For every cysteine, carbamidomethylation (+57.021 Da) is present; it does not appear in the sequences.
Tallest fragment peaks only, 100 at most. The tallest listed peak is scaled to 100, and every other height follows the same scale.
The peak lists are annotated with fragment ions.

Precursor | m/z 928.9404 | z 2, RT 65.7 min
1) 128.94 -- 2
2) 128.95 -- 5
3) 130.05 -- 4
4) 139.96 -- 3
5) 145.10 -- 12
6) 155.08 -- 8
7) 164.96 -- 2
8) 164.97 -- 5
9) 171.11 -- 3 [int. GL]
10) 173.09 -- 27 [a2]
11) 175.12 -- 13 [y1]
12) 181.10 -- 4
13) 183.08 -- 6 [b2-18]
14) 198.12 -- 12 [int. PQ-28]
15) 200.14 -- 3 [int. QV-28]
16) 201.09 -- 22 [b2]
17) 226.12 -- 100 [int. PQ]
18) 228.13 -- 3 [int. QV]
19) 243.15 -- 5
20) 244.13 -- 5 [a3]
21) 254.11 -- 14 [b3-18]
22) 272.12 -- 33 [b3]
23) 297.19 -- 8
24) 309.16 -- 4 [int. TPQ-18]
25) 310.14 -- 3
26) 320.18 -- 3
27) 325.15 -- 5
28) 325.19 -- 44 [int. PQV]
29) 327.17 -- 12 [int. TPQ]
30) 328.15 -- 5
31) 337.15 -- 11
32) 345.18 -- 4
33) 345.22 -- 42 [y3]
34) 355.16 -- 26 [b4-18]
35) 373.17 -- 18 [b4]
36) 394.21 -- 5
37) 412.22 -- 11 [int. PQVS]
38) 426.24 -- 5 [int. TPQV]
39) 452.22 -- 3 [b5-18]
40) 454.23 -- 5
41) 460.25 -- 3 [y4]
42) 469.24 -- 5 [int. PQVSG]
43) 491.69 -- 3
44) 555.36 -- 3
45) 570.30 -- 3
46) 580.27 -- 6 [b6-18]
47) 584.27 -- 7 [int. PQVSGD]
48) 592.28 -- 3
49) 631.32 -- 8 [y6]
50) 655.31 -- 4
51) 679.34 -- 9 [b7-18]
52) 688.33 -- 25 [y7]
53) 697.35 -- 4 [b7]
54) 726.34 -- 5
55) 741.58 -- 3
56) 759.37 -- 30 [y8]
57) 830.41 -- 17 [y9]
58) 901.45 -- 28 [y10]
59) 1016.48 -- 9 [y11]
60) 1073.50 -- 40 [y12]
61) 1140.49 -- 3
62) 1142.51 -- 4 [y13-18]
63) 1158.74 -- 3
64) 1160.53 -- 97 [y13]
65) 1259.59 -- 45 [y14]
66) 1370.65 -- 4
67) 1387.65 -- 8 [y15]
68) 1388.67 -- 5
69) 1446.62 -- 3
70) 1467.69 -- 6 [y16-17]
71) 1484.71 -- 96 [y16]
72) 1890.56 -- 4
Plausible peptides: {"EAATPQVSGDAAAGGNDGLR": "99%"}
Formula: C74H121N25O31
Theoretical neutral mass: 1855.8660 Da
Backbone bonds with an ion: 16 of 19
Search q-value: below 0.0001
Protein: tRNA/rRNA methyltransferase SpoU type domain-containing protein (LtaPh_2418100, A0A640KIY7)
Organism: Leishmania tarentolae
Precursor neutral mass: 1855.866 Da

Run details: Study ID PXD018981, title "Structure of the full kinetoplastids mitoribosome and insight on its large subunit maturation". The study covers Leishmania tarentolae and Trypanosoma cruzi cruzi. Cleaved with trypsin. Fragmentation by HCD; spectra measured on Q Exactive.